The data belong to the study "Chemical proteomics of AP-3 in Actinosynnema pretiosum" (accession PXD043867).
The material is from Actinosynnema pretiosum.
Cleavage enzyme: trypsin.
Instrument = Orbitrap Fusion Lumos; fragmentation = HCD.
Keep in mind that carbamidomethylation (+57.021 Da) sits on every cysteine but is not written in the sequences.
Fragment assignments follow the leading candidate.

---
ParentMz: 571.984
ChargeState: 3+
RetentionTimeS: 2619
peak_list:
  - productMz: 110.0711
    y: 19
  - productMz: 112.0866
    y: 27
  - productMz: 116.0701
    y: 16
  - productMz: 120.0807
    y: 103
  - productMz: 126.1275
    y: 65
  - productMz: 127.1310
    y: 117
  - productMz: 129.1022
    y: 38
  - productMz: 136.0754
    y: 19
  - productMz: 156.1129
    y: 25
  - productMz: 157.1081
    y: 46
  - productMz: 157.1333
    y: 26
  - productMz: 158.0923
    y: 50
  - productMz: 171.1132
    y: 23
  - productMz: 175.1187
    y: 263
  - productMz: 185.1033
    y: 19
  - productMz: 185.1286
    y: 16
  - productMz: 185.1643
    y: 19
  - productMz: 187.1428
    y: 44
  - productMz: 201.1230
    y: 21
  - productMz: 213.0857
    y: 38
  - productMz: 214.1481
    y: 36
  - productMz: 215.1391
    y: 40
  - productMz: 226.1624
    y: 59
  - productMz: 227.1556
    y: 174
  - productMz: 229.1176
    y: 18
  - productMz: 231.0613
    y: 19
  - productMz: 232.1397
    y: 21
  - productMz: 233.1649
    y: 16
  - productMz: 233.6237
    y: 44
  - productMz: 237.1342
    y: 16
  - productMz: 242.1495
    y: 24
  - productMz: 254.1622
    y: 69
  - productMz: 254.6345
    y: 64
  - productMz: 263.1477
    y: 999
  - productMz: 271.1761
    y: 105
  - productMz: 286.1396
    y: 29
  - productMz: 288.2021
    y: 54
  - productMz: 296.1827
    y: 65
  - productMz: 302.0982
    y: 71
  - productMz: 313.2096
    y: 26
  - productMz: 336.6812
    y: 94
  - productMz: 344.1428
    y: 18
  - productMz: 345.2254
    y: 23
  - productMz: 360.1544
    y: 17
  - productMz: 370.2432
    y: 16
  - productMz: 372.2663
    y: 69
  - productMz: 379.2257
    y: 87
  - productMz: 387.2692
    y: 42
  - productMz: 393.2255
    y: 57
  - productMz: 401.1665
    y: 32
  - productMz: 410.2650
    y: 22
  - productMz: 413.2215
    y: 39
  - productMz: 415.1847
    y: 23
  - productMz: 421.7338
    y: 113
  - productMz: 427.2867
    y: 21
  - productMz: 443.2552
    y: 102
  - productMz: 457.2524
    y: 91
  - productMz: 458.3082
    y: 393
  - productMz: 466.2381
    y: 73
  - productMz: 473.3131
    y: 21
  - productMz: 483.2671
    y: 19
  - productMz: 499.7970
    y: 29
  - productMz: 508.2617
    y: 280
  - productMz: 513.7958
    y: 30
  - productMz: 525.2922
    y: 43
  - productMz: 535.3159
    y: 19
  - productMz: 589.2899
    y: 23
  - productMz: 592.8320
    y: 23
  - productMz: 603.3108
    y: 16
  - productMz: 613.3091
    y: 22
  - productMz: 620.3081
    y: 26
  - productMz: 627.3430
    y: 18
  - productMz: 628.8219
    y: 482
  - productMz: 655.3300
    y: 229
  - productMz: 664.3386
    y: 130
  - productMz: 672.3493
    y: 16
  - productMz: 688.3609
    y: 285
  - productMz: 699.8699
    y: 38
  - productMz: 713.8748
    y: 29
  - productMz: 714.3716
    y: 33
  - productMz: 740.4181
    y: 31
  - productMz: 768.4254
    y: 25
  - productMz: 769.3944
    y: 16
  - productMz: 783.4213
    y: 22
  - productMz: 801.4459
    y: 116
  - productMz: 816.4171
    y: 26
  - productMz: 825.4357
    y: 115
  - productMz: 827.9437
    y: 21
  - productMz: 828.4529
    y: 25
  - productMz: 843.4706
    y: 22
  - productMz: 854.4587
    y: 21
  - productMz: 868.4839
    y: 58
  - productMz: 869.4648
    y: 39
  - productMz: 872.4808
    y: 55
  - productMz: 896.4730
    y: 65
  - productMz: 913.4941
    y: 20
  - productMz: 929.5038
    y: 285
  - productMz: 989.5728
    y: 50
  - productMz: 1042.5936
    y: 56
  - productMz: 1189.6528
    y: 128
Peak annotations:
ion	m/z
b_4²⁺	263.1477
b_11²⁺	628.8219
y_4	458.3082
y_6	688.3609
y_9	929.5038
b_4-NH3	508.2617
y_1	175.1187
b_5-NH3	655.3300
b_12²⁺	664.3386
y_11	1189.6528
y_7	801.4459
b_7-NH3	825.4357
b_7²⁺	421.7338
y_2-NH3	271.1761
immonium F	120.0807
b_5²⁺	336.6812
b_8²⁺	457.2524
int. DDA	302.0982
int. RP	254.1622
b_8-NH3	896.4730
b_2-NH3	296.1827
b_4-NH3²⁺	254.6345
b_6²⁺	393.2255
y_10	1042.5936
y_8	872.4808
y_2	288.2021
y_1-NH3	158.0923
b_2²⁺	157.1081
b_4	525.2922
y_3	387.2692
b_7-NH3²⁺	413.2215
int. PD	213.0857
b_13²⁺ isotope	714.3716
int. DDAV	401.1665
b_9²⁺	513.7958
b_13²⁺	713.8748
int. DAV	286.1396
immonium R-NH3	112.0866
b_2	313.2096
int. AL-CO	157.1333
b_11-NH3²⁺	620.3081
int. LGA	242.1495
int. ALDD	415.1847
int. LG	171.1132
b_3	410.2650
int. LD-CO	201.1230
b_8	913.4941
int. DD	231.0613
int. LD	229.1176
int. LDD	344.1428
int. PDF	360.1544
b_5	672.3493
int. AL	185.1286
y_3-NH3	370.2432
Best candidate: RRPDFLGALDDAVIR
Confidence: 99%
Other candidates: none close
PTMs: none; Chemical formula: C75H124N24O22; Monoisotopic mass: 1712.9322 Da; Protein's organism: Actinosynnema pretiosum; Stretches of unproven order: none